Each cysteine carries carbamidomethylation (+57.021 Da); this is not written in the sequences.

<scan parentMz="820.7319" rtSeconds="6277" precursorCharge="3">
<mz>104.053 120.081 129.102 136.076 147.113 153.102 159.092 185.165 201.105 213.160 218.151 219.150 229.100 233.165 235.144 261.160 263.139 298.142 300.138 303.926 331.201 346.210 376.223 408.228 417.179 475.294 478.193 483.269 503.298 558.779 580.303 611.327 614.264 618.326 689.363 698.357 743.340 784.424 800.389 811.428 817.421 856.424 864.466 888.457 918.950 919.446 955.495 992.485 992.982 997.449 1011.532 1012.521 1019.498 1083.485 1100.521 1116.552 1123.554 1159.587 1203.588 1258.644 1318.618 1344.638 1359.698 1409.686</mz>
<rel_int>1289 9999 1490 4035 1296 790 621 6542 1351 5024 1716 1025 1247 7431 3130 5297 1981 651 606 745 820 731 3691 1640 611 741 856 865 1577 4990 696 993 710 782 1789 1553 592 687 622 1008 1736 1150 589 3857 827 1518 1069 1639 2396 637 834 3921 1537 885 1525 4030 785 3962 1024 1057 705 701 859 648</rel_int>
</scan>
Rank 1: FLFVDKNFMN[Deamidated]SPMAQADWVAK (prob. 85%) or FLFVDKN[Deamidated]FMNSPMAQADWVAK (prob. 5%)
The fragments leave the site open.
Elemental formula: C114H166N26O31S2
Monoisotopic mass: 2459.1654 Da
Error: +3.5 ppm
Backbone bonds with an ion: 15 of 20
Protein's organism: Mus musculus
Peaks accounted for for the first candidate: 104.053 = imm. M, 120.081 = imm. F, 129.102 = y1-H2O, 147.113 = y1, 159.092 = imm. W, 201.105 = int PM-CO, 218.151 = y2, 229.100 = int PM, 233.165 = a2, 261.160 = b2, 300.138 = int PMA, 408.228 = b3, 503.298 = y4, 558.779 = y10++, 614.264 = int PMAQAD, 618.326 = y5, 689.363 = y6, 800.389 = y7-NH3, 817.421 = y7, 864.466 = b7, 888.457 = y8, 1011.532 = b8, 1019.498 = y9, 1100.521 = y19++, 1116.552 = y10, 1203.588 = y11, 1318.618 = y12, 1344.638 = b11

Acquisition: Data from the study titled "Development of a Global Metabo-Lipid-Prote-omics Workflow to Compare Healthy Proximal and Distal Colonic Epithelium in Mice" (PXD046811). Sample origin: Mus musculus. Recorded for this sample: genotype: wild type; health: healthy. Peptides were generated by digestion with trypsin. The measurements used Q Exactive HF-X as the mass spectrometer and HCD for fragmentation.